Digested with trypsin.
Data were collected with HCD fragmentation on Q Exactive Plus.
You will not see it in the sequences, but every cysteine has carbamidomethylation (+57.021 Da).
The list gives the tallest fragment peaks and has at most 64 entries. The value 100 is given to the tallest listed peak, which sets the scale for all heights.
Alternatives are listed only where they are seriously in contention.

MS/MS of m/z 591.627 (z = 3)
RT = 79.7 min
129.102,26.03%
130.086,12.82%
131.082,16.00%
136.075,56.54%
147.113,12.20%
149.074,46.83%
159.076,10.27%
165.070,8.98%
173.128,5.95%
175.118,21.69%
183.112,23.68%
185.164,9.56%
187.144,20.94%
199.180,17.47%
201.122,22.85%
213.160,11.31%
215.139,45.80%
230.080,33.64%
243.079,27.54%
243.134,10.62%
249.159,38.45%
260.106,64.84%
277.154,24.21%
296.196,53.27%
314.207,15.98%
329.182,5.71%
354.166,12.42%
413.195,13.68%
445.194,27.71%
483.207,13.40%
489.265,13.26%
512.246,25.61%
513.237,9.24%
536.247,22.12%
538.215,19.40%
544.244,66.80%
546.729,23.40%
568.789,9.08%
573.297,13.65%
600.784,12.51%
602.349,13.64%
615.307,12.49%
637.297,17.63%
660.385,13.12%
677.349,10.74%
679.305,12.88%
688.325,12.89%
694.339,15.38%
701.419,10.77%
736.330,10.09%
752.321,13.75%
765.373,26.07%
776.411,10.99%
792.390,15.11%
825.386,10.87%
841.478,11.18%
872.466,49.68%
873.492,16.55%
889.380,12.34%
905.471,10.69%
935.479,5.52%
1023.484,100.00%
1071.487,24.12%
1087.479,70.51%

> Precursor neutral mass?
M = (m/z − 1.00728) × 3 = 1771.859 Da.

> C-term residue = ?
Arginine, written R.

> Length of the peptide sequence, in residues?
Its length is 15 residues.

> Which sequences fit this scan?
MQVTLIPTHDSEVM(ox)R
Confidence: almost certain, 99%

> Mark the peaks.
y(1) 175.118; y(5) 637.297; y(6) 752.321; y(7) 889.380; y(7) 2+ 445.194; y(9) 1087.479; y(9) 2+ 544.244; y(10) 2+ 600.784; b(2) 260.106; b(10) 2+ 568.789; y(5)-CH4SO 573.297; y(6)-CH4SO 688.325; y(7)-CH4SO 825.386; y(7)-CH4SO 2+ 413.195; y(9)-CH4SO 1023.484; y(9)-CH4SO 2+ 512.246; b(2)-NH3 243.079; int. VTL-H2O 296.196; int. VTL 314.207; int. QVT 329.182

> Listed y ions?
y1, y5, y6, y7, y9 and y10.